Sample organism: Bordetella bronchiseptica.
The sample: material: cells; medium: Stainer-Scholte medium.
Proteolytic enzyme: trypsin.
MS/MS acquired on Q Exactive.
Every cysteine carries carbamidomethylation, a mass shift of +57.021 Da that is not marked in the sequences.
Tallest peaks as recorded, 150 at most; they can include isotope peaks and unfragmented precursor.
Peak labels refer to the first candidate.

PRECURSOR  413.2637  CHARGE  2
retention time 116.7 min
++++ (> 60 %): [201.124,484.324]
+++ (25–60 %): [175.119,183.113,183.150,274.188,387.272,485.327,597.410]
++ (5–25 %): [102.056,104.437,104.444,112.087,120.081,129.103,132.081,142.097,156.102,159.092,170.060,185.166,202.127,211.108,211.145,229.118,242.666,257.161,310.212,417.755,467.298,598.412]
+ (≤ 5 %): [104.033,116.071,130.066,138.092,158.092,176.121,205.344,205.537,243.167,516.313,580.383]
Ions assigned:
ion	m/z
y1	175.119
y2	274.188
y3	387.272
y4	484.324
y4++	242.666
y5	597.410
b2	229.118
y1-NH3	158.092
y2-NH3	257.161
y4-NH3	467.298
y5-NH3	580.383
b2-H2O	211.108
a1	102.056
a2	201.124
int. LP-CO	183.150
int. LP	211.145
int. VLP	310.212
immonium R-NH3	112.087
y1 13C	176.121
a2 13C	202.127
y4++ 13C	243.167
y4 13C	485.327
y5 13C	598.412
Leading candidate: EVLPIVR
Conf.: very high
Elemental formula: C38H68N10O10
Mass error: +1.0 ppm
Matched intensity: 76%
Protein match: D-amino-acid transaminase (L490_5025, A0ABR4RG62)
Protein's organism: Bordetella bronchiseptica
Order not shown by the fragments: E1-V2